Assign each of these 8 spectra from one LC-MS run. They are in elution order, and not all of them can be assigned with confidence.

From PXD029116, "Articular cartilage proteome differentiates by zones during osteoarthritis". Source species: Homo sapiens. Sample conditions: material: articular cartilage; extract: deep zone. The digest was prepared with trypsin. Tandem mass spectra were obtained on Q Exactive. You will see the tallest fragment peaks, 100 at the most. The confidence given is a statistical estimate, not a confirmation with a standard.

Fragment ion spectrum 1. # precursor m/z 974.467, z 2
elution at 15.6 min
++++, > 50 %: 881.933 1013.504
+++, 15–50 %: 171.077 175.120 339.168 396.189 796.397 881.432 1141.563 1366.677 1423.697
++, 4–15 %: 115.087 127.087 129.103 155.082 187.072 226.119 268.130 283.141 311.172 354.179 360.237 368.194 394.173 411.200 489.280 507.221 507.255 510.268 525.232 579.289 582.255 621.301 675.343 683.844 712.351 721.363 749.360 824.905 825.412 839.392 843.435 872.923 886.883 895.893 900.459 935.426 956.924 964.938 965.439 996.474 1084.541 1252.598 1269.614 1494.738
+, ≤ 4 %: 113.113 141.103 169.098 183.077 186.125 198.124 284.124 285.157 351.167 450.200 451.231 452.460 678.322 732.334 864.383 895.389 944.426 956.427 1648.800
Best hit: GEP[Oxidation]GPAGPQGAP[Oxidation]GPAGEEGKR [0.75]; or anything else [0.25]
Fragment annotation: 175.120 [y1]; 360.237 [y3]; 489.280 [y4]; 675.343 [y6]; 843.435 [y8]; 900.459 [y9]; 1013.504 [y10]; 507.255 [y10^2+]; 1084.541 [y11]; 1141.563 [y12]; 1269.614 [y13]; 1366.677 [y14]; 683.844 [y14^2+]; 1423.697 [y15]; 712.351 [y15^2+]; 1494.738 [y16]; 796.397 [y17^2+]; 1648.800 [y18]; 824.905 [y18^2+]; 881.432 [y19^2+]; 187.072 [b2]; 525.232 [b6]; 582.255 [b7]; 864.383 [b10]; 935.426 [b11]; 996.474 [y10-NH3]; 1252.598 [y13-NH3]; 872.923 [y19-NH3^2+]; 507.221 [b6-H2O]; 127.087 [int GP-CO]; 141.103 [int PA-CO]; 155.082 [int GP]; 169.098 [int PA]; 171.077 [int P[Oxidation]G]; 186.125 [int GK]; 198.124 [int PQ-CO]; 226.119 [int PQ]; 268.130 [int P[Oxidation]GP]; 283.141 [int GPQ]; 339.168 [int P[Oxidation]GPA]; 354.179 [int AGPQ]; 396.189 [int P[Oxidation]GPAG]; 451.231 [int PAGPQ]; 825.412 [y18^2+ 13C]; 881.933 [y19^2+ 13C]

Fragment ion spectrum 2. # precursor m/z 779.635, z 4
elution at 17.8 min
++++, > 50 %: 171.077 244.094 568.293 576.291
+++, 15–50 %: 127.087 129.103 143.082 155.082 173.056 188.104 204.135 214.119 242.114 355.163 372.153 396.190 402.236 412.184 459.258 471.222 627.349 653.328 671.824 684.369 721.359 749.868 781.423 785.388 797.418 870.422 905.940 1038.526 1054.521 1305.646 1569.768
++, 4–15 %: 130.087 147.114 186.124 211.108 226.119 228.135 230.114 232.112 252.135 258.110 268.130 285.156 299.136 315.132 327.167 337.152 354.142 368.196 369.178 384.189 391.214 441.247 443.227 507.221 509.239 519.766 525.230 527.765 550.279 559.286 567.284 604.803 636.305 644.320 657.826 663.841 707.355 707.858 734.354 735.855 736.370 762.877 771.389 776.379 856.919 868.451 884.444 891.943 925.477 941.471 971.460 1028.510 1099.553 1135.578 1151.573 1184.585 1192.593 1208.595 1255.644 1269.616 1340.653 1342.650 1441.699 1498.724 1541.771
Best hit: DGAAGVKGDRGETGAVGAP[Oxidation]GAPGPP[Oxidation]GSP[Oxidation]GPAGPTGK [0.40]; or DGAAGVKGDRGETGAVGAP[Oxidation]GAP[Oxidation]GPP[Oxidation]GSPGPAGPTGK [0.20]; or DGAAGVKGDRGETGAVGAP[Oxidation]GAPGP[Oxidation]P[Oxidation]GSPGPAGPTGK [0.10]; or anything else [0.30]
Fragment annotation for the first candidate: 147.114 [y1]; 204.135 [y2]; 402.236 [y4]; 459.258 [y5]; 627.349 [y7]; 684.369 [y8]; 797.418 [y9]; 884.444 [y10]; 941.471 [y11]; 1054.521 [y12]; 527.765 [y12^2+]; 1151.573 [y13]; 576.291 [y13^2+]; 1208.595 [y14]; 604.803 [y14^2+]; 1305.646 [y15]; 653.328 [y15^2+]; 173.056 [b2]; 244.094 [b3]; 315.132 [b4]; 372.153 [b5]; 471.222 [b6]; 636.305 [b14^2+]; 1342.650 [b15]; 671.824 [b15^2+]; 1441.699 [b16]; 721.359 [b16^2+]; 1498.724 [b17]; 749.868 [b17^2+]; 1569.768 [b18]; 785.388 [b18^2+]; 870.422 [b20^2+]; 905.940 [b21^2+]; 971.460 [b34^3+]; 129.103 [y1-H2O]; 130.087 [y1-NH3]; 186.124 [y2-H2O]; 441.247 [y5-H2O]; 567.284 [y13-H2O^2+]; 644.320 [y15-H2O^2+]; 354.142 [b5-H2O]; 776.379 [b18-H2O^2+]; 443.227 [a6]; 1541.771 [a18]; 127.087 [int PG-CO]; 143.082 [int AA]; 155.082 [int PG]; 171.077 [int P[Oxidation]G]; 211.108 [int PP[Oxidation]]; 226.119 [int GAP]; 228.135 [int AGV]; 230.114 [int TGA]; 242.114 [int GAP[Oxidation]]; 252.135 [int PGP]; 258.110 [int P[Oxidation]GS]; 268.130 [int GPP[Oxidation]]; 285.156 [int GAVG]; 299.136 [int GAP[Oxidation]G]; 327.167 [int AGPT]; 355.163 [int PP[Oxidation]GS]; 396.190 [int P[Oxidation]GAPG]; 509.239 [int PGPP[Oxidation]GS]; 525.230 [int PP[Oxidation]GSP[Oxidation]G]

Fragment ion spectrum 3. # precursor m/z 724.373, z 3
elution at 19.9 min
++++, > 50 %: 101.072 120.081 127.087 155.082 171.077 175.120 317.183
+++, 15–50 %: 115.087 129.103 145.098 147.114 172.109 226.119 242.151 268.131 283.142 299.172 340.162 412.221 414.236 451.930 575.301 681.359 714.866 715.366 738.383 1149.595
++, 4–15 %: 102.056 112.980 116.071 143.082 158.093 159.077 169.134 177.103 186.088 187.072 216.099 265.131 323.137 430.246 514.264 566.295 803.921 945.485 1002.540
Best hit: GPQGPQGPVGFP[Oxidation]GP[Oxidation]KGPP[Oxidation]GPP[Oxidation]GK [0.40]; or anything else [0.60]
Fragment annotation: 147.114 [y1]; 317.183 [y3]; 414.236 [y4]; 681.359 [y7]; 738.383 [y8]; 1149.595 [y12]; 575.301 [y12^2+]; 803.921 [y17^2+]; 155.082 [b2]; 283.142 [b3]; 340.162 [b4]; 129.103 [y1-H2O]; 299.172 [y3-H2O]; 265.131 [b3-H2O]; 323.137 [b4-NH3]; 127.087 [a2]; 143.082 [int P[Oxidation]G-CO]; 158.093 [int QG-CO]; 171.077 [int P[Oxidation]G]; 186.088 [int QG]; 226.119 [int PQ]; 242.151 [int P[Oxidation]K]; 268.131 [int GPP[Oxidation]]; 412.221 [int P[Oxidation]GP[Oxidation]K]; 514.264 [int PVGFP[Oxidation]]; 566.295 [int P[Oxidation]GP[Oxidation]KGP]; 101.072 [imm(Q)]; 120.081 [imm(F)]

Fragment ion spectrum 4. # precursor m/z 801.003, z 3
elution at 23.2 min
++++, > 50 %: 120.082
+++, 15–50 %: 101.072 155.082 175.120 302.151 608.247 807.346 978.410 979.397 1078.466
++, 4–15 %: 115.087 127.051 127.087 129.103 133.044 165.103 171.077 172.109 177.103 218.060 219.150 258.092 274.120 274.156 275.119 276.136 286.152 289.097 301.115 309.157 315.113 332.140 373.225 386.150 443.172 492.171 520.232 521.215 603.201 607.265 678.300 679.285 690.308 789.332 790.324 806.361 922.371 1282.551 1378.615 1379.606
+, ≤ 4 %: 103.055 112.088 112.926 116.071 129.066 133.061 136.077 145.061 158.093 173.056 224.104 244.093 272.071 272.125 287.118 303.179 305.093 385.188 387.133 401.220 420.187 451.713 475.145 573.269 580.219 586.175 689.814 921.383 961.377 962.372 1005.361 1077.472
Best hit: GSFQC[Carbamidomethyl]GPC[Carbamidomethyl]QPGFVGDQ[Deamidated]ASGC[Carbamidomethyl]QR [0.65]; or GSFQC[Carbamidomethyl]GPC[Carbamidomethyl]QPGFVGDQASGC[Carbamidomethyl]Q[Deamidated]R [0.15]; or anything else [0.20]
Fragment annotation for the first candidate: 175.120 [y1]; 303.179 [y2]; 520.232 [y4]; 607.265 [y5]; 678.300 [y6]; 807.346 [y7]; 922.371 [y8]; 979.397 [y9]; 1078.466 [y10]; 1282.551 [y12]; 1379.606 [y13]; 690.308 [y13^2+]; 145.061 [b2]; 420.187 [b4]; 580.219 [b5]; 158.093 [y1-NH3]; 286.152 [y2-NH3]; 789.332 [y7-H2O]; 790.324 [y7-NH3]; 961.377 [y9-H2O]; 962.372 [y9-NH3]; 127.051 [b2-H2O]; 274.120 [b3-H2O]; 1005.361 [b9-NH3]; 127.087 [int GP-CO]; 155.082 [int GP]; 173.056 [int GD]; 218.060 [int C[Carbamidomethyl]G]; 258.092 [int PC[Carbamidomethyl]]; 272.125 [int VGD]; 276.136 [int FQ]; 289.097 [int QC[Carbamidomethyl]]; 302.151 [int PGF]; 305.093 [int SGC[Carbamidomethyl]]; 315.113 [int C[Carbamidomethyl]GP]; 386.150 [int PC[Carbamidomethyl]Q]; 401.220 [int PGFV]; 443.172 [int QC[Carbamidomethyl]GP]; 475.145 [int C[Carbamidomethyl]GPC[Carbamidomethyl]]; 573.269 [int PGFVGD]; 101.072 [imm(Q)]; 112.088 [imm(R-NH3)]; 120.082 [imm(F)]; 133.044 [imm(C(cam))]

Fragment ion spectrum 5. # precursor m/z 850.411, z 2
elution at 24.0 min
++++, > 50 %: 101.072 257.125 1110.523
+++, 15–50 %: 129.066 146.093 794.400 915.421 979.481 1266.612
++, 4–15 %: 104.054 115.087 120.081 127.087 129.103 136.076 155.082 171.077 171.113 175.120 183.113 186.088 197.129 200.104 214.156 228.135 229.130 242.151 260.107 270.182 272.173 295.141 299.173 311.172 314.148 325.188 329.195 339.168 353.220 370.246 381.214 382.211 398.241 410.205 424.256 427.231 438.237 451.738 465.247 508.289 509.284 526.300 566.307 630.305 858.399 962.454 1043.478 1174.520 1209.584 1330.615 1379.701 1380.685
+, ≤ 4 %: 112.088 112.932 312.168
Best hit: GAQLGVMQGPMGPM[Oxidation]GPR [0.45]; or GAQLGVMQGPMGP[Oxidation]MGPR [0.45]
Fragment annotation for the first candidate: 175.120 [y1]; 272.173 [y2]; 329.195 [y3]; 630.305 [y6]; 858.399 [y8]; 915.421 [y9]; 1043.478 [y10]; 1174.520 [y11]; 1330.615 [y13]; 129.066 [b2]; 257.125 [b3]; 427.231 [b5]; 526.300 [b6]; 312.168 [y3-NH3]; 509.284 [y5-CH4SO]; 566.307 [y6-CH4SO]; 794.400 [y8-CH4SO]; 979.481 [y10-CH4SO]; 1110.523 [y11-CH4SO]; 1209.584 [y12-CH4SO]; 1266.612 [y13-CH4SO]; 1379.701 [y14-CH4SO]; 410.205 [b5-NH3]; 508.289 [b6-H2O]; 101.072 [a2]; 229.130 [a3]; 127.087 [int GP-CO]; 155.082 [int GP]; 171.113 [int LG]; 186.088 [int QG]; 200.104 [int AQ]; 214.156 [int QL-CO]; 242.151 [int QL]; 260.107 [int MQ]; 270.182 [int LGV]; 299.173 [int QLG]; 398.241 [int QLGV]; 104.054 [imm(M)]; 112.088 [imm(R-NH3)]

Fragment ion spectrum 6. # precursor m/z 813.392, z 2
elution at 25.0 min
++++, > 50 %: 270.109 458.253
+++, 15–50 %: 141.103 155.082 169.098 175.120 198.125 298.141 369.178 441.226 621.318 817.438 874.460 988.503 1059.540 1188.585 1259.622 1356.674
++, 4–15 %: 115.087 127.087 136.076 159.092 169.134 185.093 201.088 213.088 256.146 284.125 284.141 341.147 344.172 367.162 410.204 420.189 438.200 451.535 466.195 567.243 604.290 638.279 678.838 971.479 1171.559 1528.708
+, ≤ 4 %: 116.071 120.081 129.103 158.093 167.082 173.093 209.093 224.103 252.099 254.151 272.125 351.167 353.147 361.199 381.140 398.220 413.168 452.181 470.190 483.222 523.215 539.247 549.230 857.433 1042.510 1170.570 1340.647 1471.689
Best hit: PGDPAEANGPVYPWR [0.99]
Fragment annotation: 175.120 [y1]; 361.199 [y2]; 458.253 [y3]; 621.318 [y4]; 817.438 [y6]; 874.460 [y7]; 988.503 [y8]; 1059.540 [y9]; 1188.585 [y10]; 1259.622 [y11]; 1356.674 [y12]; 678.838 [y12^2+]; 1471.689 [y13]; 155.082 [b2]; 270.109 [b3]; 367.162 [b4]; 438.200 [b5]; 567.243 [b6]; 638.279 [b7]; 158.093 [y1-NH3]; 344.172 [y2-NH3]; 441.226 [y3-NH3]; 604.290 [y4-NH3]; 857.433 [y7-NH3]; 971.479 [y8-NH3]; 1042.510 [y9-NH3]; 1170.570 [y10-H2O]; 1171.559 [y10-NH3]; 252.099 [b3-H2O]; 420.189 [b5-H2O]; 549.230 [b6-H2O]; 127.087 [a2]; 410.204 [a5]; 539.247 [a6]; 141.103 [int PA-CO]; 169.098 [int PA]; 173.093 [int AE-CO]; 185.093 [int DP-CO]; 201.088 [int AE]; 213.088 [int DP]; 254.151 [int GPV]; 256.146 [int PW-CO]; 272.125 [int AEA]; 284.125 [int DPA]; 284.141 [int PW]; 298.141 [int PAE]; 341.147 [int GDPA]; 369.178 [int PAEA]; 413.168 [int DPAE]; 483.222 [int PAEAN]; 136.076 [imm(Y)]; 159.092 [imm(W)]

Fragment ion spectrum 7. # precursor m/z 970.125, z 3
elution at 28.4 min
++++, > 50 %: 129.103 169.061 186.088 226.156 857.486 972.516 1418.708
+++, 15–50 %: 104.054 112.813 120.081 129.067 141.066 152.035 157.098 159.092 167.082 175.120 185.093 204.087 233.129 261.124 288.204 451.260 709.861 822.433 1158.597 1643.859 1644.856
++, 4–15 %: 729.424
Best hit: GQPSMC[Carbamidomethyl]QAFAADPKPYWN[Deamidated]QALQELR selected as M+1 [0.45]; or GQPSMC[Carbamidomethyl]Q[Deamidated]AFAADPKPYWN[Deamidated]QALQELR [0.40]; or anything else [0.15]
Fragment annotation for the first candidate: 175.120 [y1]; 288.204 [y2]; 729.424 [y6]; 857.486 [y7]; 972.516 [y8]; 1158.597 [y9]; 1418.708 [y11]; 709.861 [y11^2+]; 1643.859 [y13]; 822.433 [y13^2+]; 186.088 [b2]; 169.061 [b2-NH3]; 157.098 [int PS-CO]; 167.082 [int PS-H2O]; 185.093 [int PS]; 226.156 [int PK]; 233.129 [int PY-CO]; 261.124 [int PY]; 104.054 [imm(M)]; 120.081 [imm(F)]; 159.092 [imm(W)]; 1644.856 [y13 13C]

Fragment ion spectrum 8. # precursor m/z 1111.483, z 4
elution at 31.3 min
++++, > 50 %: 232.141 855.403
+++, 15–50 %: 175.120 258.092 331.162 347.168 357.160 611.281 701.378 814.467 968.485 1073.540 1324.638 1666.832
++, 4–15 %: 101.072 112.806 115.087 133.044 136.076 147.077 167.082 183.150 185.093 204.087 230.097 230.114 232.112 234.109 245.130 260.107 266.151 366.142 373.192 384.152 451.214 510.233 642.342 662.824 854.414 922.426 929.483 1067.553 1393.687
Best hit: QMLC[Carbamidomethyl]TC[Carbamidomethyl]LGN[Deamidated]GVSC[Carbamidomethyl]QETAVTQTYGGNSNGEPC[Carbamidomethyl]VLPFTYN[Deamidated]GR [0.35]; or QMLC[Carbamidomethyl]TC[Carbamidomethyl]LGNGVSC[Carbamidomethyl]QETAVTQTYGGNSN[Deamidated]GEPC[Carbamidomethyl]VLPFTYN[Deamidated]GR [0.30]; or QMLC[Carbamidomethyl]TC[Carbamidomethyl]LGNGVSC[Carbamidomethyl]QETAVTQTYGGN[Deamidated]SNGEPC[Carbamidomethyl]VLPFTYN[Deamidated]GR [0.05]; or anything else [0.30]
Fragment annotation for the first candidate: 175.120 [y1]; 232.141 [y2]; 347.168 [y3]; 510.233 [y4]; 611.281 [y5]; 855.403 [y7]; 968.485 [y8]; 1067.553 [y9]; 1324.638 [y11]; 662.824 [y11^2+]; 260.107 [b2]; 373.192 [b3]; 101.072 [a1]; 232.112 [a2]; 230.097 [int PC[Carbamidomethyl]-CO]; 230.114 [int TQ]; 245.130 [int PF]; 258.092 [int PC[Carbamidomethyl]]; 331.162 [int TQT]; 357.160 [int PC[Carbamidomethyl]V]; 133.044 [imm(C(cam))]; 136.076 [imm(Y)]